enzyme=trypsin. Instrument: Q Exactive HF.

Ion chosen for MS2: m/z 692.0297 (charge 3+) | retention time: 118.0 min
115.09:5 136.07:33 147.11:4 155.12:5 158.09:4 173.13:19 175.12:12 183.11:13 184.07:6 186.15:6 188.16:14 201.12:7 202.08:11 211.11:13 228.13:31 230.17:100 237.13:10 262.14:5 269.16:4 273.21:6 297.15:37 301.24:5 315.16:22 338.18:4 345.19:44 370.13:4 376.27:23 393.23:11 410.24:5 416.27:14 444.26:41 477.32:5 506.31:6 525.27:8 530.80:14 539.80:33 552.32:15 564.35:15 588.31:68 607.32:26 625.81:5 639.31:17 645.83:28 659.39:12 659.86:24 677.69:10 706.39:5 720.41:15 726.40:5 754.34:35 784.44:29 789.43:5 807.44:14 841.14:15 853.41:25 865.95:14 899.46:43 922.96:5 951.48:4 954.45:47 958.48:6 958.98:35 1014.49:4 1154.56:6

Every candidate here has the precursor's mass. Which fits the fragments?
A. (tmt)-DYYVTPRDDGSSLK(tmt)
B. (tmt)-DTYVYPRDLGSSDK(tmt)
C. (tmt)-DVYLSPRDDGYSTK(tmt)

C, which is (tmt)-DVYLSPRDDGYSTK(tmt). How many b and y ions match? 2 for A, 2 for B and 14 for C.

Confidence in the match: very high
Peak identities: 230.17 cleaved tag | 588.31 b8++ | 345.19 b1+ | 899.46 y6+ | 444.26 b2+ | 136.07 immonium Y | 784.44 y5+ | 645.83 b9++ | 607.32 b3+ | 376.27 y1+ | 564.35 y3+ | 720.41 b4+ | 530.80 b7++ | 416.27 a2+ | 807.44 b5+ | 625.81 y9-NH3++ | 789.43 b5-H2O+ | 477.32 y2+ | 1014.49 y7+